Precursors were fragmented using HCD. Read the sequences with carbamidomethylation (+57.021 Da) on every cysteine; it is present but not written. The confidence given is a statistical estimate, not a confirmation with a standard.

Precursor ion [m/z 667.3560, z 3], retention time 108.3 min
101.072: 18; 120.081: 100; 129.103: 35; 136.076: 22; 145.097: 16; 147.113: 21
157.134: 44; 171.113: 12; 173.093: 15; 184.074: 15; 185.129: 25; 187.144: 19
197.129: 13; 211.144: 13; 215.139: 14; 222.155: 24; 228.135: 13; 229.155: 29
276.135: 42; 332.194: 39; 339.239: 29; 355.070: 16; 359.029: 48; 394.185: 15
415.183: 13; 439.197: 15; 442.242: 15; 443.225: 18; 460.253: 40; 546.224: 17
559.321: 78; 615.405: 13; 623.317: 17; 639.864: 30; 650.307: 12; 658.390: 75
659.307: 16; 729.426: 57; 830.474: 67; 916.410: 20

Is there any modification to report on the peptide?
None to report.

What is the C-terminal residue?
It is lysine (K).

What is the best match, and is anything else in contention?
ALFQYFADTLTAVVQNAK, probability 99%

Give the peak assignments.
F immonium at 120.081 | y5 at 559.321 | y6 at 658.390 | y8 at 830.474 | y7 at 729.426 | a2 at 157.134 | internal FQ at 276.135 | b4 at 460.253 | b3 at 332.194 | y1-H2O at 129.103 | b2 at 185.129 | Y immonium at 136.076 | y1 at 147.113 | internal TL-CO at 187.144 | Q immonium at 101.072 | b4-NH3 at 443.225 | b5 at 623.317 | internal TA-CO at 145.097 | b4-H2O at 442.242 | internal FQY at 439.197 | internal TA at 173.093 | internal TL at 215.139 | internal TL-H2O at 197.129 | internal VQ at 228.135 | internal AV at 171.113

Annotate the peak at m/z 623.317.
Assignment for m/z 623.317: b5, i.e. the first 5 residues (ALFQY), charge 1+.

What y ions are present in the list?
y1, y5, y6, y7 and y8.

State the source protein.
Protein strawberry notch homolog 1 (SBNO1, A3KN83), residues 1120 to 1137.

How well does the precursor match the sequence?
theoretical_mz=667.3544; error=+2.3 ppm.